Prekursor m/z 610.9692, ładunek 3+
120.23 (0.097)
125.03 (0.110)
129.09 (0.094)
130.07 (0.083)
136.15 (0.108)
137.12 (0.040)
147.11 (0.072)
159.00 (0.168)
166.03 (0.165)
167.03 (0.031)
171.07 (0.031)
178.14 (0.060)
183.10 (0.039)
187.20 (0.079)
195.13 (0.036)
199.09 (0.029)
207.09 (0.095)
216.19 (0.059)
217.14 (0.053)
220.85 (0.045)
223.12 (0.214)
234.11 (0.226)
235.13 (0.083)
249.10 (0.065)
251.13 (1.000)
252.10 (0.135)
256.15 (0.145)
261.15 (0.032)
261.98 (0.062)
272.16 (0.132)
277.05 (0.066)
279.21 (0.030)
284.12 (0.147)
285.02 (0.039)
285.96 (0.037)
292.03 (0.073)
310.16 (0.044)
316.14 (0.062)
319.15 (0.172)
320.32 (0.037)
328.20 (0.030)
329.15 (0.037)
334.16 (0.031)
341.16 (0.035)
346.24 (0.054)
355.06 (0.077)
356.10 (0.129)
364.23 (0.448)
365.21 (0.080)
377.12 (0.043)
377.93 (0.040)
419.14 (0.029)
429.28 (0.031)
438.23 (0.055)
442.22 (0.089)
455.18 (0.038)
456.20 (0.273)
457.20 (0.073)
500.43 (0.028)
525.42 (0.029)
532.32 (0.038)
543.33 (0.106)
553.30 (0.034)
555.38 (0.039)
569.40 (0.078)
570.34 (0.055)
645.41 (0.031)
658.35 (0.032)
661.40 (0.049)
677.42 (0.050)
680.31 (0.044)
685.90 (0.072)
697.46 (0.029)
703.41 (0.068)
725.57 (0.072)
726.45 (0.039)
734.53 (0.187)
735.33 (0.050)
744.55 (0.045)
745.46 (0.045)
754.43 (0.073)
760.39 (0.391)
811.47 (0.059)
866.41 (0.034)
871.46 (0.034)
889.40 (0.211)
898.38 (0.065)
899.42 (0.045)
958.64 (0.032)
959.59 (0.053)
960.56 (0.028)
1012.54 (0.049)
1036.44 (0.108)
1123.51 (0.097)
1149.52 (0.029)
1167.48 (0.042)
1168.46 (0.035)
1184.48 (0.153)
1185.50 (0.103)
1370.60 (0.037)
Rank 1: LHIPWGDNSNQLHGDK
Posterior probability: 99%
Calculated mass: 1829.8809 Da
Matched intensity: 43%
Cleavages seen: 12 of 15
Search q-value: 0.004
Residues whose order the peaks leave open: L1-H2, G6-D7, G14-D15
Annotated peaks: 147.11 y1 | 319.15 y3 | 456.20 y4 | 569.40 y5 | 697.46 y6 | 811.47 y7 | 898.38 y8 | 1012.54 y9 | 1184.48 y11 | 1370.60 y12 | 685.90 y12 2+ | 734.53 y13 2+ | 251.13 b2 | 364.23 b3 | 129.09 y1-H2O | 438.23 y4-H2O | 234.11 b2-NH3 | 346.24 b3-H2O | 223.12 a2 | 159.00 immonium W | 365.21 b3 iso1 | 457.20 y4 iso1 | 899.42 y8 iso1 | 1185.50 y11 iso1

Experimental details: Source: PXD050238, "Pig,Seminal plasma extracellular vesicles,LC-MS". Biological source: Sus scrofa domesticus. Proteomics of seminal plasma extracellular vesicles from boars with extremely high or low sperm motility, to find protein biomarkers related to sperm motility. Twelve boars were studied, six per motility group. Sample conditions: strain: Yorkshire; material: seminal plasma extracellular vesicles; extract: ultracentrifugation-isolated vesicles, urea lysis, FASP trypsin digest. The peptides come from proteins digested with trypsin. Instrument used: Orbitrap Fusion. Fragmentation used: HCD. MS2 resolution: low (0.5 m/z tolerance).